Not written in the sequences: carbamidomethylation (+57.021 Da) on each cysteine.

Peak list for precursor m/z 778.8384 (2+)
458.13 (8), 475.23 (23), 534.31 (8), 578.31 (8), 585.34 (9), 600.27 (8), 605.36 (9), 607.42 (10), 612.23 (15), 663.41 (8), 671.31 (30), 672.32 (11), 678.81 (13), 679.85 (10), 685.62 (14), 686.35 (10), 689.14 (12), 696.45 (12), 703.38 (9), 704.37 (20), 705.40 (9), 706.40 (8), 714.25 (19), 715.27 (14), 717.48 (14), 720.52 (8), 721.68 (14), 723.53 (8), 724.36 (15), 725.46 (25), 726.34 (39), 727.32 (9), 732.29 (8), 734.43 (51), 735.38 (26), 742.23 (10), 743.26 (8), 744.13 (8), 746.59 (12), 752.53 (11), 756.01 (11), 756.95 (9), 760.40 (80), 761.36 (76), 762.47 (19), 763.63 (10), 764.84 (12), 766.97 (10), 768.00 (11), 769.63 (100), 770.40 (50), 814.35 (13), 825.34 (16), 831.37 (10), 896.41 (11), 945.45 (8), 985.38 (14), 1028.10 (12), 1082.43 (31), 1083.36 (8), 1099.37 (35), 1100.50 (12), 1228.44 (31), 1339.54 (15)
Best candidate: NTLENCVNHPCQA, fairly confident, 90%
Mods: only the fixed ones; Molecular formula: C61H97N21O23S2; Precursor mass error: +7.4 ppm; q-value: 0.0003; Neutral mass: 1555.662 Da; Order not fixed by the main ion series: N1-T2, P10-C11
Assigned peaks:
- y4, 475.23
- y5 +H, 612.23
- y6 +N, 726.34
- y7 +V, 825.34
- y8 +C, 985.38
- y9 +N, 1099.37
- y10 +E, 1228.44
- y11 2+ +L, 671.31
- b6, 732.29
- b7 +V, 831.37
- b8 +N, 945.45
- b9 +H, 1082.43
- b11 +PC, 1339.54
- b12 2+ +Q, 734.43
- b6-H2O, 714.25
- b7-NH3, 814.35
- b4 or y4-NH3, 458.13
- precursor-H2O 2+, 769.63
- y6 iso1, 727.32
- b9 iso1, 1083.36
- y9 iso1, 1100.50

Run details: Conditions of this sample: run type: standard; material: synthetic tryptic peptide pool. The peptide ions were fragmented by CID; the mass spectrometer was Orbitrap Fusion ETD. MS2 resolution: low (0.5 m/z tolerance). Origin: chemical peptide synthesis.